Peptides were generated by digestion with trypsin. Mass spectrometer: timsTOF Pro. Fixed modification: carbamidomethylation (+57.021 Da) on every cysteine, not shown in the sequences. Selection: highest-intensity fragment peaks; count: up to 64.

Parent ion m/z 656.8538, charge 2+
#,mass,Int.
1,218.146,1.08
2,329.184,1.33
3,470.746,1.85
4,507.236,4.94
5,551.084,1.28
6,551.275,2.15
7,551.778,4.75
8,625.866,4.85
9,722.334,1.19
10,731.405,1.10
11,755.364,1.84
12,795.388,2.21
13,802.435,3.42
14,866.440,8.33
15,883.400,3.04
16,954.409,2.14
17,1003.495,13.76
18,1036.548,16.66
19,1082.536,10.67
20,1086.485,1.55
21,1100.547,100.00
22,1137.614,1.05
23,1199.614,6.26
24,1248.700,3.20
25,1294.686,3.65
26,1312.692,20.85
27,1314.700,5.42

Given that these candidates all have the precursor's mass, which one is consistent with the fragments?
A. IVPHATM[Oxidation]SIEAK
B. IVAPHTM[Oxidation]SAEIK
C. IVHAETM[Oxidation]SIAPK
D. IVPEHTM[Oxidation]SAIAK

A.

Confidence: confident
Matched peaks: {"218.146": "y2 +AK", "795.388": "y7", "866.440": "y8 +A", "1003.495": "y9 +H", "1100.547": "y10 +P", "1199.614": "y11 +V", "329.184": "y3-H2O", "802.435": "y8-CH4SO", "1036.548": "y10-CH4SO", "1082.536": "y10-H2O", "1312.692": "parent"}